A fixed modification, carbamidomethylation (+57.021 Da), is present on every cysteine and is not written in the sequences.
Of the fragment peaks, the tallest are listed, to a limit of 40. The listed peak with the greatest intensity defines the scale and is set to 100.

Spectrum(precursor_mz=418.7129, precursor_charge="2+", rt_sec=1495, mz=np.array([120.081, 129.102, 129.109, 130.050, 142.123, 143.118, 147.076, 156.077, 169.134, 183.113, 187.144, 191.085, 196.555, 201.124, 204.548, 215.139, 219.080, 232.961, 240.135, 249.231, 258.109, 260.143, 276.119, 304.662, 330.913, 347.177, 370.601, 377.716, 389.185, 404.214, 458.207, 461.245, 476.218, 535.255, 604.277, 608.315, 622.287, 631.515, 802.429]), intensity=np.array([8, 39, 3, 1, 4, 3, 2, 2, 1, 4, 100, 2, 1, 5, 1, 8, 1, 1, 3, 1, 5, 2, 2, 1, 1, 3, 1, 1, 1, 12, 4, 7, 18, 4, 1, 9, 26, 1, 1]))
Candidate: TISMKEQ
Confidence: firm
Precursor mass error: +0.3 ppm
Share of listed intensity explained: 67%
Bond coverage: 5 of 6
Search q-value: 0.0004
Protein's organism: Trichoplusia ni
Precursor neutral mass: 835.411 Da
Peak assignments:
| m/z | ion |
|---|---|
| 147.076 | y1 +Q |
| 276.119 | y2 +E |
| 404.214 | y3 +K |
| 535.255 | y4 +M |
| 622.287 | y5 +S |
| 215.139 | b2 +TI |
| 130.050 | y1-NH3 |
| 258.109 | y2-H2O |
| 604.277 | y5-H2O |
| 187.144 | a2 |
| 183.113 | internal IS-H2O |
| 191.085 | internal SM-CO |
| 201.124 | internal IS |
| 219.080 | internal SM |
| 260.143 | internal MK |
| 347.177 | internal SMK |
| 389.185 | internal MKE |
| 476.218 | internal SMKE |

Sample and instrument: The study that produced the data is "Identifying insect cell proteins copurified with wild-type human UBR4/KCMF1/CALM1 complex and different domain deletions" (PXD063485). The sample material stems from Trichoplusia ni. Experimental condition: strain: High Five cells; material: purified recombinant human UBR4/KCMF1/CALM1 complex with copurified insect proteins; extract: HisTrap affinity and size-exclusion purification. The proteins had been digested by Asp-N. MS2 spectra: HCD, acquired on Orbitrap Exploris 480.